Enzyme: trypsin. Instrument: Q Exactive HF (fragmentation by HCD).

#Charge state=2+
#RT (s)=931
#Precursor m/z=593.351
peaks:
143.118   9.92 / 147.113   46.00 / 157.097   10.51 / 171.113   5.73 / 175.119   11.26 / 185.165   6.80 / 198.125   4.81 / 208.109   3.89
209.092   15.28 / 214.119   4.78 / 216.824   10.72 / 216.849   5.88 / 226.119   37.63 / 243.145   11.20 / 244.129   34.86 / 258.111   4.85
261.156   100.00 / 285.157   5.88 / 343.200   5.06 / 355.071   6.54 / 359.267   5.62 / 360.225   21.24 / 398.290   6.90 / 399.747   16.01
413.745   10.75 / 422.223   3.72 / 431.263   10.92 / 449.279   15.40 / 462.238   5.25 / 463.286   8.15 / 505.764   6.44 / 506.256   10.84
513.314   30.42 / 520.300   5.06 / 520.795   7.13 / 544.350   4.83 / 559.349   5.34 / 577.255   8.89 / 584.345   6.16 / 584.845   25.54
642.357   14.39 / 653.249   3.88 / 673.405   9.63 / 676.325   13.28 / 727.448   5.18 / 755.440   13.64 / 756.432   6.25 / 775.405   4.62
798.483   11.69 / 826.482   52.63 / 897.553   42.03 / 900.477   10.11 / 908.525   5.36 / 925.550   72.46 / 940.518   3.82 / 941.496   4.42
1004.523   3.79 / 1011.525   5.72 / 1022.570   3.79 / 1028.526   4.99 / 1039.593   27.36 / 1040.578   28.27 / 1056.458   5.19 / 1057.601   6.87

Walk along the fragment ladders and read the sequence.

In neutral form, the 2+ precursor at m/z 593.351 has a mass of 1184.687 Da.

y ladder (C-terminus first), start = water + proton (19.018):
y1 147.113: +128.095 = K
y2 261.156: +114.043 = N
y3 360.225: +99.069 = V
y4 431.263: +71.038 = A
y5 544.350: +113.087 = L/I
Final y -> MH+: 641.34 = a stretch of undetermined residues

From a start of one proton (1.007), the b ions read from the N-terminal end:
b ion 398.290: +397.283 = a stretch of undetermined residues
b ion 513.314: +115.024 = D
b ion 642.357: +129.043 = E
b ion 755.440: +113.083 = L/I
b ion 826.482: +71.042 = A
b ion 925.550: +99.068 = V
b ion 1039.593: +114.043 = N
Spacing between the final b ion and MH+ minus water: 128.09 = K

Result: [397.283 Da]DELAVNK, incomplete where a mass is shown. Read L as L or I.

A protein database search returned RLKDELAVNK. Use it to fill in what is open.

The gap of 397.283 is RLK, calculated 397.280.
The whole peptide comes to 1184.688 Da, against 1184.687 measured.

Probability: 99%
Explained peaks: 143.118 int AV-CO, 147.113 y1+, 171.113 int AV, 214.119 int VN, 243.145 y2-H2O+, 244.129 y2-NH3+, 261.156 y2+, 285.157 int AVN, 343.200 y3-NH3+, 360.225 y3+, 398.290 b3+, 413.745 b7++, 431.263 y4+, 463.286 b8++, 513.314 b4+, 520.300 b9++, 544.350 y5+, 584.345 parent-H2O++, 584.845 parent-NH3++, 642.357 b5+, 727.448 a6+, 755.440 b6+, 798.483 a7+, 826.482 b7+, 897.553 a8+, 908.525 b8-NH3+, 925.550 b8+, 1022.570 b9-NH3+, 1039.593 b9+